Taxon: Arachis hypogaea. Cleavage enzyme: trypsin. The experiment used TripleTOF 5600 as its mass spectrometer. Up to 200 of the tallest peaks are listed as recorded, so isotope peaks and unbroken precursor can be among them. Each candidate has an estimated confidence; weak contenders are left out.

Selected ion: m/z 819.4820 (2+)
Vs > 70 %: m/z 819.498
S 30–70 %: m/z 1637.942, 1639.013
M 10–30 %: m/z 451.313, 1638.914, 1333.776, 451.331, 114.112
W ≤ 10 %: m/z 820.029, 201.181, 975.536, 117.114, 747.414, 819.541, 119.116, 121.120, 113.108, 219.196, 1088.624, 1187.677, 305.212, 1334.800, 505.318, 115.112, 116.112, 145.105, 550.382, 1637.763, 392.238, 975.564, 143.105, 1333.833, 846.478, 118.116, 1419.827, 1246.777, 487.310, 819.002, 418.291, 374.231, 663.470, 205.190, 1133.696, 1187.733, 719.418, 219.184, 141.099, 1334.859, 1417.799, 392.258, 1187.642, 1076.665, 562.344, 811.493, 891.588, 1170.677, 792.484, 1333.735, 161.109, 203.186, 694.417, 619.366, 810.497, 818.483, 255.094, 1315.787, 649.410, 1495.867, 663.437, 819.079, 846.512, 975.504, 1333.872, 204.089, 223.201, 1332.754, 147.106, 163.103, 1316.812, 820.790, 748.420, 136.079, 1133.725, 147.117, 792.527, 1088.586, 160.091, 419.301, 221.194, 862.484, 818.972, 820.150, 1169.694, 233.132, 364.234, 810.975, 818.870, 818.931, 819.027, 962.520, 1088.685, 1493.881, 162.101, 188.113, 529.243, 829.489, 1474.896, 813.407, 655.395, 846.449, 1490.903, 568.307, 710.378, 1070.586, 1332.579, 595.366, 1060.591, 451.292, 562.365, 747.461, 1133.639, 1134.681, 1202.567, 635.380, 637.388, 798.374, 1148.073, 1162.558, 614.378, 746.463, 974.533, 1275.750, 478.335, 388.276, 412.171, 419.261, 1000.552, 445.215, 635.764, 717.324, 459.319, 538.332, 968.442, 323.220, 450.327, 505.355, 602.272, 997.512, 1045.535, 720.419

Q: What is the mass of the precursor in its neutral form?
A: 1636.949 Da [(m/z − 1.00728) × 2].

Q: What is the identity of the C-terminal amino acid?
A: K (lysine).

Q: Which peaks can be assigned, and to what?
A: tag reporter (113.108), tag reporter (114.112), tag reporter (115.112), tag reporter (116.112), tag reporter (117.114), tag reporter (118.116), tag reporter (119.116), tag reporter (121.120), cleaved tag (305.212), a1+ (364.234), b1+ (392.238), y1+ (451.313), b2-H2O+ (487.310), b2+ (505.318), y2+ (550.382), b3+ (562.344), b4+ (619.366), y3+ (663.470), b5+ (747.414), b5+ M+1 (748.420), y4+ (792.527), p-H2O++ (810.497), p-NH3++ (810.975), p++ (819.498), b6-NH3+ (829.489), b6+ (846.512), y5+ (891.588), b7+ (975.536), b8-H2O+ (1070.586), y7+ (1076.665), b8+ (1088.624), y8+ (1133.696), y8+ M+1 (1134.681), b9-H2O+ (1169.694), b9-NH3+ (1170.677), b9+ (1187.677), y9+ (1246.777)

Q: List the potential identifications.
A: [+304.2054]-SLGGQVELVK[+304.2054]
How sure: firm, 99%